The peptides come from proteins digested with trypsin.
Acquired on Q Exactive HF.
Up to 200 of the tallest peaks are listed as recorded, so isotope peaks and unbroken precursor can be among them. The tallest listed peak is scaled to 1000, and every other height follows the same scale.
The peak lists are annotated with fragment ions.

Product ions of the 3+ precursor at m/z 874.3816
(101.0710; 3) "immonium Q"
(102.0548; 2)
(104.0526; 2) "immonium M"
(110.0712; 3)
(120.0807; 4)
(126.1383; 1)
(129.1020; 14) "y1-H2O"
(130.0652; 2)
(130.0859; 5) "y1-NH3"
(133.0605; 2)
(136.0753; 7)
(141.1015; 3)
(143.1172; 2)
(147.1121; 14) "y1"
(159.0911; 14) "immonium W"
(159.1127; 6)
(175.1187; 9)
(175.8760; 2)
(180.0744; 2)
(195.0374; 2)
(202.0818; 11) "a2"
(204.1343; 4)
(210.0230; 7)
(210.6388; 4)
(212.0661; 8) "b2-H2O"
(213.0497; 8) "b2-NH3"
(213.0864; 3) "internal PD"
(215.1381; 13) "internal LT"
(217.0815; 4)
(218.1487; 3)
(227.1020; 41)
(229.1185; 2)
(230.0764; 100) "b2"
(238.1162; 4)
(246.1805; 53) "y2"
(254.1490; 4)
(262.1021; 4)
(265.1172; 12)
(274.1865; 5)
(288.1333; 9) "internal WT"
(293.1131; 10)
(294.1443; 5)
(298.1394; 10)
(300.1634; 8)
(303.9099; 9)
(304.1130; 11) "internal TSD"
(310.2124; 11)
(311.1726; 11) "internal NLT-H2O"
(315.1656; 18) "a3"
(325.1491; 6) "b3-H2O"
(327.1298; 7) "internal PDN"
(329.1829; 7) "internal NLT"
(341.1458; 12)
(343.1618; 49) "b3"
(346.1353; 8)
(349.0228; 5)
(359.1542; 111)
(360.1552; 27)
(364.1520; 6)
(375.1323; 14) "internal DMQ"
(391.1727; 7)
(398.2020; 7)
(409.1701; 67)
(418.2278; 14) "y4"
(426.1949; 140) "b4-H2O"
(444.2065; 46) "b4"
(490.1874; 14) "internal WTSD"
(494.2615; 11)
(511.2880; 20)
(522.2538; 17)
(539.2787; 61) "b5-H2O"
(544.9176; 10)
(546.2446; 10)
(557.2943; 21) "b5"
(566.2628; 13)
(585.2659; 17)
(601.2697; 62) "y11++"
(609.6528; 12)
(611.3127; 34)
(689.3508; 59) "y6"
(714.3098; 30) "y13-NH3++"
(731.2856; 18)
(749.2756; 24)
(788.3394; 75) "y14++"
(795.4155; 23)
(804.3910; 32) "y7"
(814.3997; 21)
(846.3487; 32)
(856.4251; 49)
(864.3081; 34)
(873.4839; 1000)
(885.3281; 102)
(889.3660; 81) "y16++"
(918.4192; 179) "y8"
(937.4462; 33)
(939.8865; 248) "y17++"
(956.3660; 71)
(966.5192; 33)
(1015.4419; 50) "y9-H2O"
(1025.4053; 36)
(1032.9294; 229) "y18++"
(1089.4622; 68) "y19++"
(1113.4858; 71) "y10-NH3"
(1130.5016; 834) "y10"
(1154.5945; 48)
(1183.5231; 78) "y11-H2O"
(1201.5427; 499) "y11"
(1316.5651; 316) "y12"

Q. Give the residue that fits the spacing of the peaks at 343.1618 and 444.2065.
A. Subtraction gives 101.0447, which matches the residue mass of threonine (T) (101.0477).

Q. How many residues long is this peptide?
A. A total of 23 residues.

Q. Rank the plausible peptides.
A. DNLTLWTSDMQDAPDNDRDGDVK
Posterior probability: 99%

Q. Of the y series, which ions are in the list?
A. y1, y2, y4, y6, y7, y8, y10, y11, y12, y14, y16, y17, y18 and y19.

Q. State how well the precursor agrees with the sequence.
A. Since the calculated m/z is 874.3855, the error works out to -4.5 ppm.

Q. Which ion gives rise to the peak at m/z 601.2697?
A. m/z 601.2697 is y11++: the last 11 residues (APDNDRDGDVK), charge 2+.